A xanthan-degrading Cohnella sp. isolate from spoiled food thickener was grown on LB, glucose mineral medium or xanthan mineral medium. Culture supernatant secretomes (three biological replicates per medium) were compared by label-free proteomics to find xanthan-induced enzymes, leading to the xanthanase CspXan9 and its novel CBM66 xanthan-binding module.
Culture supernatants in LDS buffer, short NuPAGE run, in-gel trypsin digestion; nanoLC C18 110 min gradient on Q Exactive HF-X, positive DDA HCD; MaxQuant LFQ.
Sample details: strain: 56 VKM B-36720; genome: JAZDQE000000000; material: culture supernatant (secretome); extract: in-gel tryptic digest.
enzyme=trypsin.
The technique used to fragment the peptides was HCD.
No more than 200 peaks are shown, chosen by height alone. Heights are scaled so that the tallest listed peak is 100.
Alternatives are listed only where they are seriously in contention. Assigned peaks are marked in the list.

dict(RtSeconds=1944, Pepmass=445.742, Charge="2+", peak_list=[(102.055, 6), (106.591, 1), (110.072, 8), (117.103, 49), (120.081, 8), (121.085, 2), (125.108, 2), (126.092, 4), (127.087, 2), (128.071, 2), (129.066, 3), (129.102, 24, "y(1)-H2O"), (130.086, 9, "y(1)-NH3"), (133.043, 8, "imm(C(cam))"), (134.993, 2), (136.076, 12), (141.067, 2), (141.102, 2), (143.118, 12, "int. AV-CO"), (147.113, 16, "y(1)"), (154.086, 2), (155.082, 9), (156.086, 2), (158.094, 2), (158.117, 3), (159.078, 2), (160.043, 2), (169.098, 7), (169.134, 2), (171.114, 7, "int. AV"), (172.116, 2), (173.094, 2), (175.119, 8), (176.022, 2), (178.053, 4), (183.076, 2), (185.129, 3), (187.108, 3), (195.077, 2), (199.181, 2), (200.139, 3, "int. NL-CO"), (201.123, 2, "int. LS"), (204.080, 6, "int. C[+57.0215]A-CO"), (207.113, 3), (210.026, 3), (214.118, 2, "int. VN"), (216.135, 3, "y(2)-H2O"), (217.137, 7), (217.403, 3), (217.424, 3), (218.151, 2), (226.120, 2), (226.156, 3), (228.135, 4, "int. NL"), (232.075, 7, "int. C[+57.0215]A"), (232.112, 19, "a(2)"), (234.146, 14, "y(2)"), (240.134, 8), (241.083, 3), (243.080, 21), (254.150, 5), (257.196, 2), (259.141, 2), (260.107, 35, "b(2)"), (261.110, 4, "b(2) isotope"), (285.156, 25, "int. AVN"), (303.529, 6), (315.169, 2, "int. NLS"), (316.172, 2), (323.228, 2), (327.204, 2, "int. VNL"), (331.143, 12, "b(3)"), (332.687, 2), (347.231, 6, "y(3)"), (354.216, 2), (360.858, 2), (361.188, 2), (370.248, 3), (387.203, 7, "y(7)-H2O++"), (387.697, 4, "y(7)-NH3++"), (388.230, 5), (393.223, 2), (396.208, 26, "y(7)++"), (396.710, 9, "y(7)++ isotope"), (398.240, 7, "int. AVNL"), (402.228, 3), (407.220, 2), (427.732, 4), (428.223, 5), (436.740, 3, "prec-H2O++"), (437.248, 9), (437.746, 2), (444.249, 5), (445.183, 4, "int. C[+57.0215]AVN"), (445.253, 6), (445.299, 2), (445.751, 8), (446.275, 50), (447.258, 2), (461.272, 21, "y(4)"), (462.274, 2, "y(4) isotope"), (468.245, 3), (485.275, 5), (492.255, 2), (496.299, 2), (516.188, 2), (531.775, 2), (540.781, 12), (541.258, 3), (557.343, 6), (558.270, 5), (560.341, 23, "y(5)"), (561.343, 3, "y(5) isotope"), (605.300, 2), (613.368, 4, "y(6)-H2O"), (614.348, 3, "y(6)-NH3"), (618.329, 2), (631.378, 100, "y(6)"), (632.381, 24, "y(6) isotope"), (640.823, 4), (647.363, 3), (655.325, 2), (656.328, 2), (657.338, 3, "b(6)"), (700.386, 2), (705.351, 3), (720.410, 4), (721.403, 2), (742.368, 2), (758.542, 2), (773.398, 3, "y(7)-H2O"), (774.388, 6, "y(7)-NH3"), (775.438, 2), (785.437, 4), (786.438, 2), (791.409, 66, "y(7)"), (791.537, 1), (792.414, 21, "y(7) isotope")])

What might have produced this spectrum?
VC[+57.0215]AVNLSK
Certainty: 99%
Alternative assignments: n/a

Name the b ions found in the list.
b2, b3 and b6.

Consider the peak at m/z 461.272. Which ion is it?
The signal at m/z 461.272 is annotated y(4): the last 4 residues (NLSK), charge 1+.

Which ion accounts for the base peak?
The peak at m/z 631.378 is the ion y(6), which here means the last 6 residues (AVNLSK), charge 1+.